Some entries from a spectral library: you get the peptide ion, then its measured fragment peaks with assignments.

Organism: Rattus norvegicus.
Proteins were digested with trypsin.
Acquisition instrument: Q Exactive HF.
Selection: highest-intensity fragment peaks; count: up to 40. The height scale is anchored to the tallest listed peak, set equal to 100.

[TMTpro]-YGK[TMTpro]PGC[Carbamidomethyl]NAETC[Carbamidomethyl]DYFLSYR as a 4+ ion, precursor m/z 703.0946
* 110.071 = 43
* 120.081 = 23 "imm F"
* 136.076 = 30 "imm Y"
* 175.119 = 22 "y1"
* 230.170 = 27
* 233.180 = 20
* 305.215 = 33 "cleaved tag"
* 323.225 = 33
* 376.252 = 17
* 388.288 = 16
* 418.298 = 14
* 420.242 = 18
* 440.283 = 22 "a1"
* 451.320 = 48
* 478.803 = 16
* 489.335 = 14
* 538.298 = 15 "y4"
* 560.373 = 21
* 652.401 = 23
* 659.442 = 21
* 685.368 = 19 "y5"
* 697.459 = 14
* 707.391 = 18
* 848.430 = 25 "y6"
* 929.607 = 16 "a3"
* 957.602 = 76 "b3"
* 963.458 = 17 "y7"
* 1035.525 = 21
* 1111.670 = 13 "b5"
* 1192.651 = 15
* 1224.534 = 16 "y9"
* 1243.592 = 33
* 1243.709 = 63 "a6"
* 1247.605 = 38
* 1247.721 = 74
* 1271.706 = 15 "b6"
* 1385.748 = 21 "b7"
* 1403.842 = 100
* 1404.732 = 33
* 1456.787 = 14 "b8"
Reliability: 99%

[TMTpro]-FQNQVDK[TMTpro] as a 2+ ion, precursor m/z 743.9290
* 110.071 = 4
* 120.081 = 3 "imm F"
* 230.170 = 9
* 232.177 = 3
* 233.180 = 7
* 305.214 = 11 "cleaved tag"
* 323.225 = 7
* 388.288 = 4
* 424.288 = 6 "a1"
* 451.320 = 21 "y1"
* 452.283 = 15 "b1"
* 566.347 = 14 "y2"
* 580.341 = 10 "b2"
* 665.415 = 10 "y3"
* 694.384 = 10 "b3"
* 711.410 = 3
* 776.446 = 3 "y4-17"
* 793.474 = 6 "y4"
* 794.446 = 4 "a4"
* 822.443 = 17 "b4"
* 876.400 = 3
* 893.516 = 3 "a5"
* 907.517 = 10 "y5"
* 921.511 = 12 "b5"
* 1018.548 = 5 "y6-17"
* 1021.504 = 3
* 1035.119 = 3
* 1035.572 = 7 "y6"
* 1036.536 = 21 "b6"
* 1054.549 = 4
* 1182.644 = 7
* 1254.678 = 6
* 1257.689 = 5
* 1308.691 = 11
* 1312.703 = 17
* 1325.713 = 74
* 1329.726 = 77
* 1356.718 = 2
* 1469.825 = 11
* 1486.851 = 100 "p"
Reliability: 99%

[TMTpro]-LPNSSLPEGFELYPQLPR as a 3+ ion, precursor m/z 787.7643
* 120.081 = 4 "imm F"
* 175.119 = 3 "y1"
* 199.108 = 4 "int PE-28"
* 226.119 = 3 "int PQ"
* 227.103 = 6 "int PE"
* 272.172 = 5 "y2"
* 284.124 = 7 "int PEG"
* 390.304 = 3 "a1"
* 403.198 = 4
* 418.299 = 27 "b1"
* 466.339 = 6
* 560.235 = 5 "int PEGFE"
* 610.367 = 25 "y5"
* 629.395 = 4 "b3"
* 698.416 = 5 "b4-18"
* 716.426 = 4 "b4"
* 758.416 = 4
* 767.437 = 4
* 773.431 = 15 "y6"
* 785.448 = 14 "b5-18"
* 803.458 = 15 "b5"
* 845.448 = 4
* 886.515 = 12 "y7"
* 888.548 = 5 "a6"
* 898.531 = 6 "b6-18"
* 916.542 = 18 "b6"
* 932.480 = 13
* 1015.557 = 10 "y8"
* 1045.564 = 12
* 1162.626 = 5 "y9"
* 1201.692 = 13
* 1219.648 = 14 "y10"
* 1314.775 = 7
* 1348.691 = 5 "y11"
* 1427.861 = 3
* 1440.817 = 3
* 1445.743 = 27 "y12"
* 1483.872 = 12
* 1510.895 = 100
* 1574.893 = 35
Reliability: 99%

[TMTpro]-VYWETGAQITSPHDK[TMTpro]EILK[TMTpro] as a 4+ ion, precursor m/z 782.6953
* 138.055 = 8
* 159.092 = 7 "imm W"
* 230.170 = 8
* 305.214 = 7 "cleaved tag"
* 404.283 = 14 "b1"
* 451.320 = 27 "y1"
* 564.404 = 14 "y2"
* 567.346 = 18 "b2"
* 718.480 = 8
* 753.425 = 22 "b3"
* 882.468 = 29 "b4"
* 936.547 = 12
* 983.516 = 12 "b5"
* 1022.526 = 22 "b6-18"
* 1040.536 = 15 "b6"
* 1099.612 = 13
* 1111.575 = 24 "b7"
* 1238.833 = 11 "y5"
* 1239.634 = 13 "b8"
* 1242.633 = 12
* 1329.665 = 9
* 1353.860 = 11 "y6"
* 1427.837 = 9
* 1430.847 = 10
* 1490.920 = 15 "y7"
* 1557.775 = 10
* 1563.979 = 24
* 1587.971 = 58 "y8"
* 1675.003 = 22 "y9"
* 1776.051 = 42 "y10"
* 1778.924 = 10
* 1889.136 = 15 "y11"
* 2120.057 = 24
* 2124.070 = 49
* 2184.053 = 9
* 2188.065 = 23
* 2281.196 = 100
* 2345.198 = 48
* 2966.625 = 10
* 2969.634 = 19
Reliability: 99%